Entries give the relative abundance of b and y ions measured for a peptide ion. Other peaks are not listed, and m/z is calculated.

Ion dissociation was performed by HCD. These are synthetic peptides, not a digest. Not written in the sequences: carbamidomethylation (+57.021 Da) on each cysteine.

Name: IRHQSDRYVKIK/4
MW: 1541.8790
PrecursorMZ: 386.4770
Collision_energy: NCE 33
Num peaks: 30
130.102 19 y3+++
147.113 91 y1
204.129 41 b3++
260.197 37 y2
268.159 17 b4++
270.192 88 b2
298.495 11 b7+++
311.675 4 b5++
352.849 7 b8+++
369.188 9 b6++
385.872 7 b9+++
388.292 13 y3
403.766 9 y6++
407.251 71 b3
425.239 8 y10+++
428.570 15 b10+++
447.239 63 b7++
461.279 5 y7++
466.265 18 b11+++
477.272 20 y11+++
487.360 3 y4
504.795 26 y8++
528.770 38 b8++
535.310 5 b4
568.825 9 y9++
578.305 46 b9++
637.354 3 y10++
642.352 100 b10++
650.424 3 y5
737.369 13 b6

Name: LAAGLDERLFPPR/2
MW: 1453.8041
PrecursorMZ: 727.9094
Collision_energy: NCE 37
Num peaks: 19
175.119 38 y1
185.128 30 b2
256.166 4 b3
272.172 9 y2
313.187 8 b4
369.224 43 y3
393.243 23 y6++
413.725 2 b8++
457.764 100 y7++
515.277 3 y8++
516.293 15 y4
600.330 4 y10++
629.377 20 y5
635.849 7 y11++
671.367 9 y12++
826.442 13 b8
939.526 4 b9
1086.594 25 b10
1280.700 3 b12

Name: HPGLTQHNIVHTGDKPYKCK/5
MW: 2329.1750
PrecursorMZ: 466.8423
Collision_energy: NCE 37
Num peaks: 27
147.113 24 y1
235.119 78 b2
307.143 100 y2
317.669 8 b6++
348.181 22 y5++
366.187 7 y9+++
386.198 11 b7++
405.224 17 b4
411.873 6 y10+++
412.228 12 y6++
435.238 33 y3
443.220 48 b8++
498.253 12 y8++
499.762 16 b9++
506.272 8 b5
548.776 14 y9++
566.291 9 y14+++
598.302 27 y4
617.306 19 y10++
634.331 26 b6
666.840 4 y11++
695.354 56 y5
771.390 6 b7
823.449 11 y6
938.476 3 y7
995.498 8 y8
1096.546 12 y9

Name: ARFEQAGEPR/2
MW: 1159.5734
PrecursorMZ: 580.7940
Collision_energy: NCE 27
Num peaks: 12
175.119 6 y1
228.146 1 b2
272.172 100 y2
458.236 2 y4
504.257 4 b4
529.273 1 y5
632.315 1 b5
657.331 5 y6
786.374 2 y7
889.416 90 b8
933.442 8 y8
986.469 1 b9

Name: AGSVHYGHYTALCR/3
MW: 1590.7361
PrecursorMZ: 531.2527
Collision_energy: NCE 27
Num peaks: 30
129.066 6 b2
175.119 5 y1
216.098 12 b3
310.663 1 y5++
315.166 2 b4
335.150 7 y2
392.195 10 y6++
405.188 46 b8++
448.234 19 y3
452.225 10 b5
460.724 9 y7++
486.720 21 b9++
489.235 20 y8++
519.271 58 y4
537.244 17 b10++
570.766 35 y9++
572.762 9 b11++
615.289 5 b6
620.318 100 y5
629.304 2 b12++
639.296 86 y10++
672.310 6 b7
688.830 15 y11++
732.346 21 y12++
760.857 29 y13++
783.382 47 y6
809.369 37 b8
920.441 3 y7
977.462 11 y8
1140.526 6 y9